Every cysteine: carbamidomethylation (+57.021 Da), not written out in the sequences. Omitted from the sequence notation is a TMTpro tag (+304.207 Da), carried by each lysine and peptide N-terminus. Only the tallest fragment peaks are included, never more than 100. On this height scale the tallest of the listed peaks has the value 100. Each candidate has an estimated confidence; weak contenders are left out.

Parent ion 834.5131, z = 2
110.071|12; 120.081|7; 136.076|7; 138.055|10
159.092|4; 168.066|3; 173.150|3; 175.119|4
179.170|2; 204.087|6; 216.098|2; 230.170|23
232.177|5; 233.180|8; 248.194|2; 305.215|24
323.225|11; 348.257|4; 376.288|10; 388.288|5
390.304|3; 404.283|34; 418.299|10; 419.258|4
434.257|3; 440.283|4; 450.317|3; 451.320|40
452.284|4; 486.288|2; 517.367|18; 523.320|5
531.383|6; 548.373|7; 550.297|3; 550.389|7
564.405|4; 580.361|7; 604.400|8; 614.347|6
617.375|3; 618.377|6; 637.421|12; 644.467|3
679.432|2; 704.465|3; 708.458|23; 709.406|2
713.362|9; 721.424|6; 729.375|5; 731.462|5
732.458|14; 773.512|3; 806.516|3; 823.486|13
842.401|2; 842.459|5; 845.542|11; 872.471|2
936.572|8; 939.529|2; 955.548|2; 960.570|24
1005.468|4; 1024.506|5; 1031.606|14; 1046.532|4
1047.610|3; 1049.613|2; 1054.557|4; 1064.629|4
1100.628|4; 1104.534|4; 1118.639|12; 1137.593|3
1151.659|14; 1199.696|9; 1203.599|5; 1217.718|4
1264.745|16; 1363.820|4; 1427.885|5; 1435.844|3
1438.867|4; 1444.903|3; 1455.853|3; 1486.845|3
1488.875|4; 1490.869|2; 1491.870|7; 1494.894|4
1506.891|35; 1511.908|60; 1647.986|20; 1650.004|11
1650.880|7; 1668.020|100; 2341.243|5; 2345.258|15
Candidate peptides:
- VLSQLDASVK | 99%
Mods: only the fixed ones; Mass error: +0.1 ppm; Intensity explained: 47%; Bond coverage: 9 of 9; Protein: Myosin phosphatase Rho interacting protein (Mprip, A0A0G2JUR5); Location: 1975-1984; Neutral mass: 1667.012 Da
Matched peaks: 1668.020 [precursor+], 451.320 [y1+], 404.283 [b1+], 960.570 [b6+], 305.215 [intact tag], 708.458 [y4+], 517.367 [b2+], 1264.745 [y9+], 732.458 [b4+], 1151.659 [y8+], 1031.606 [b7+], 823.486 [y5+], 637.421 [y3+], 1118.639 [b8+], 845.542 [b5+], 376.288 [a1+], 1199.696 [b9-H2O+], 936.572 [y6+], 604.400 [b3+], 550.389 [y2+], 1100.628 [b8-H2O+], 1064.629 [y7+], 1217.718 [b9+], 1047.610 [y7-NH3+], 704.465 [a4+]

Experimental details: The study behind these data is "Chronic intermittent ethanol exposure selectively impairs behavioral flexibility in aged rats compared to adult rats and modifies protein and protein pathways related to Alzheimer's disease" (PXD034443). The sample was prepared from Rattus norvegicus. The sample: material: hippocampus; time: young adult (8 weeks old at start); tmt mix: ethanol gavage and water gavage rats; fraction: 11. Proteolytic enzyme: trypsin. Instrument for these spectra: Q Exactive HF.